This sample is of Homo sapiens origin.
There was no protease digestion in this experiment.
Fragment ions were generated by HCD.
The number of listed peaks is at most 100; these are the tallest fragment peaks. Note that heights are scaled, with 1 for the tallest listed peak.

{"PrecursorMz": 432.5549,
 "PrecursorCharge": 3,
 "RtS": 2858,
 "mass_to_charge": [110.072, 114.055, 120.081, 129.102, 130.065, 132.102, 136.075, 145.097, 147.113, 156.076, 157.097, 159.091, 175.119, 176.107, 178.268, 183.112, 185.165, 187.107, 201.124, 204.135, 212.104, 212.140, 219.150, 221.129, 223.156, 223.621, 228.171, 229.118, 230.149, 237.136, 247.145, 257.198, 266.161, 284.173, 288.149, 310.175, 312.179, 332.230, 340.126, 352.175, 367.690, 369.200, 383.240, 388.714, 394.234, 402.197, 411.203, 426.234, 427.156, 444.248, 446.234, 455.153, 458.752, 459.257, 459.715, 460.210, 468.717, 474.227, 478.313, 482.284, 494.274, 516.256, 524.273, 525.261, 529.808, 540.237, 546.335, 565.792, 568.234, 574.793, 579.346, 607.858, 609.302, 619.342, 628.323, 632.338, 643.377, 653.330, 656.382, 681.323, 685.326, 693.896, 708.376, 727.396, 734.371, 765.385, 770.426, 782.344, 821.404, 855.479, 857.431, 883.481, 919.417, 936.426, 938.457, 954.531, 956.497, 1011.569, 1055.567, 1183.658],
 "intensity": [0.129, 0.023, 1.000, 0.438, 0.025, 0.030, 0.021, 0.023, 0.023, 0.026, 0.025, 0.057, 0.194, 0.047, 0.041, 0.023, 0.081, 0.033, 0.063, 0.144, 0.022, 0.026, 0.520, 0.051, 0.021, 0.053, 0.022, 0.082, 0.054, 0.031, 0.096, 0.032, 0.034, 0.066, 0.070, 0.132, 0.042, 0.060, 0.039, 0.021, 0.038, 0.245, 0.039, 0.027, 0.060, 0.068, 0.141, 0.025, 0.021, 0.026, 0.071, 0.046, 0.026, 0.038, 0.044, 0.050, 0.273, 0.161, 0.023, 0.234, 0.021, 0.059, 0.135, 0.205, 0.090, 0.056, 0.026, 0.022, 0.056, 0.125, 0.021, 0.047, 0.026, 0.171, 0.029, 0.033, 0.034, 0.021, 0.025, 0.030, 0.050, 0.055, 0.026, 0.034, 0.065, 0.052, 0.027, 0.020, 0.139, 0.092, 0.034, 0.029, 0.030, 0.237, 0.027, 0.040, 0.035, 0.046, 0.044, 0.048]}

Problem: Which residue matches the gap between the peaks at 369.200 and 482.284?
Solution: The observed gap, 113.084, agrees with the residue mass of leucine or isoleucine (L/I), 113.084.

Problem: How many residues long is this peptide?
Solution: It has 11 residues.

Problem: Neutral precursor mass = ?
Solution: 1294.643 Da, i.e. (m/z − 1.00728) × 3.

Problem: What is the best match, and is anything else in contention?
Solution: {"FVIDSDHLGHR": "confident, 99%"}

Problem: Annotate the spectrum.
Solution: 110.07 [imm. H] | 120.08 [imm. F] | 175.12 [y1] | 201.12 [ID-CO internal] | 219.15 [a2] | 229.12 [ID internal] | 247.15 [b2] | 310.18 [y5++] | 312.18 [y2] | 332.23 [a3] | 340.13 [SDH internal] | 352.18 [y3-NH3] | 367.69 [y6++] | 369.20 [y3] | 402.20 [y7-H2O++] | 411.20 [y7++] | 455.15 [DSDH internal] | 459.72 [y8-H2O++] | 460.21 [y8-NH3++] | 468.72 [y8++] | 482.28 [y4] | 516.26 [y9-H2O++] | 525.26 [y9++] | 565.79 [y10-H2O++] | 574.79 [y10++] | 619.34 [y5] | 734.37 [y6] | 821.40 [y7] | 936.43 [y8]

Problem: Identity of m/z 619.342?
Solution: m/z 619.342 corresponds to y5, i.e. the last 5 residues (HLGHR), charge 1+.

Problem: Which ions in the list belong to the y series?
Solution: y1, y2, y3, y4, y5, y6, y7, y8, y9 and y10.